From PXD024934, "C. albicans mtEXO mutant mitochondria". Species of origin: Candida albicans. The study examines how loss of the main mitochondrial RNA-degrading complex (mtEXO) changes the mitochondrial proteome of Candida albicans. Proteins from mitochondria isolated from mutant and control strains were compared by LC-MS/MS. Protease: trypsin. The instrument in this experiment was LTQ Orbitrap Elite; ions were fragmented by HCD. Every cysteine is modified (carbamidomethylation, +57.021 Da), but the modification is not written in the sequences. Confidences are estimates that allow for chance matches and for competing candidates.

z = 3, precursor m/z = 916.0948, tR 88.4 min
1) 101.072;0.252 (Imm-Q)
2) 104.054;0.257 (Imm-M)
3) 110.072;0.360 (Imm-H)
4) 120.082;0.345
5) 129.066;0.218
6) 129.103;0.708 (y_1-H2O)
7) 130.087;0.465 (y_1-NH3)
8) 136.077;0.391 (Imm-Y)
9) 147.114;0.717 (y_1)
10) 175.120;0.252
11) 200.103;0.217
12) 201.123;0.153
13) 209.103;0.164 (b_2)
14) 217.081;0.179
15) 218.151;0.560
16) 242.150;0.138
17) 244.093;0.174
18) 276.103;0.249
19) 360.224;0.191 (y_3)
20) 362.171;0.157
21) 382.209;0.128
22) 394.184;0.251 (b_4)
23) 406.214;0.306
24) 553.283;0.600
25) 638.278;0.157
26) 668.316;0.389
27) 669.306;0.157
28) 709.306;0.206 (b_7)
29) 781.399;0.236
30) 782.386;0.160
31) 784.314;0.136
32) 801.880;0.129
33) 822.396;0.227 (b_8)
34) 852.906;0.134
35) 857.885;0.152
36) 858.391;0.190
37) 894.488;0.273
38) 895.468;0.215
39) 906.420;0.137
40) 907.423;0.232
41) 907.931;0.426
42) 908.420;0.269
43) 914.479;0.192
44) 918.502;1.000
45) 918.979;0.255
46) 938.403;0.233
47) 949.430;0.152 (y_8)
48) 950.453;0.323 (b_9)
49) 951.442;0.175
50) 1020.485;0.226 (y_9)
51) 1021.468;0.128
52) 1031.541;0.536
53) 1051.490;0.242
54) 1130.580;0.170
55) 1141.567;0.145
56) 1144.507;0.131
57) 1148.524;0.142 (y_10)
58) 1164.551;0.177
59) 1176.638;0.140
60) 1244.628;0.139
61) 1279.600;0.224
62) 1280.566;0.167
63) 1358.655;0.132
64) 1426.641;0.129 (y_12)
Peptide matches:
#1 AHGQPSMIQLEQDYQANDCSINVK	high
Modifications: only the fixed ones
Formula: C114H180N34O41S2
Calculated mass: 2745.2487 Da
Mass error: +5.1 ppm
Matched intensity: 31%
Cleavages seen: 11 of 23
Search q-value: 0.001
From protein: Translocase of outer membrane 40 kDa subunit (TOM40, Q5AH14)
Measured neutral mass: 2745.263 Da
Peptide ends: one end was not made by the enzyme
Order not fixed by the main ion series: A1-H2, G3-Q4, P5-M7, L10-Q12, D13-Y14, N17-I21, N22-V23